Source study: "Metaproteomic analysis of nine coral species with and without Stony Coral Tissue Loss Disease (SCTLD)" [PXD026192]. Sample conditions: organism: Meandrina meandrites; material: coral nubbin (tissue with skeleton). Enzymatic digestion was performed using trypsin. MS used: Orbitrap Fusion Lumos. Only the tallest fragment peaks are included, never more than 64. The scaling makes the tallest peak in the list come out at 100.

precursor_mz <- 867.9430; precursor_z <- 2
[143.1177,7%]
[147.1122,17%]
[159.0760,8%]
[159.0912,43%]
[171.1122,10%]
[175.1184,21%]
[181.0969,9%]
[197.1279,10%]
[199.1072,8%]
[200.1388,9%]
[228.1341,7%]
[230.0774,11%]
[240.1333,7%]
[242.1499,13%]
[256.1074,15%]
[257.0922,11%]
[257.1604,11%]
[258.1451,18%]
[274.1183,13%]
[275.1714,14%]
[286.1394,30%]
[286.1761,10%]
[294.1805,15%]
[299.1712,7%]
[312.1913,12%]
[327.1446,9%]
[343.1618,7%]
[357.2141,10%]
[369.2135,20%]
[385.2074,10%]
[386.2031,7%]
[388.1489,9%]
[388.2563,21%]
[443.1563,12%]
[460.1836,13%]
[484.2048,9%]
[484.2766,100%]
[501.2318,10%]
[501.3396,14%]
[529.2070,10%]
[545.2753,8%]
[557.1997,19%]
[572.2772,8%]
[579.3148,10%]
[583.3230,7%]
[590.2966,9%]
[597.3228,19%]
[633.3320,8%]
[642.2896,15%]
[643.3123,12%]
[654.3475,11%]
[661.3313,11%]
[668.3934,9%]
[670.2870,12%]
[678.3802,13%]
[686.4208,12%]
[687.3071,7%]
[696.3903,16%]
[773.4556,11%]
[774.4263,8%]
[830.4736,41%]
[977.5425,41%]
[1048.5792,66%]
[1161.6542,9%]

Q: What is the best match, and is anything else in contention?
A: WSADNIAFGSGGALLQK (high)

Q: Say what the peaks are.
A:
mz,ion
147.1122,y1
159.0760,SA internal
159.0912,imm(W)
200.1388,NI-CO internal
228.1341,NI internal
230.0774,DN internal
242.1499,LQ internal
256.1074,b2-H2O
257.1604,y2-H2O
258.1451,y2-NH3
274.1183,b2
275.1714,y2
299.1712,NIA internal
327.1446,b3-H2O
343.1618,DNI internal
388.1489,SADN internal
388.2563,y3
460.1836,b4
501.3396,y4
557.1997,b5-NH3
670.2870,b6-NH3
686.4208,y7
687.3071,b6
773.4556,y8
830.4736,y9
977.5425,y10
1048.5792,y11
1161.6542,y12

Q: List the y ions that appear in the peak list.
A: y1, y2, y3, y4, y7, y8, y9, y10, y11 and y12.

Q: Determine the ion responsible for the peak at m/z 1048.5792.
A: The m/z 1048.5792 peak is y11, meaning the last 11 residues (AFGSGGALLQK), charge 1+.

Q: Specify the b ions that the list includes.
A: b2, b4 and b6.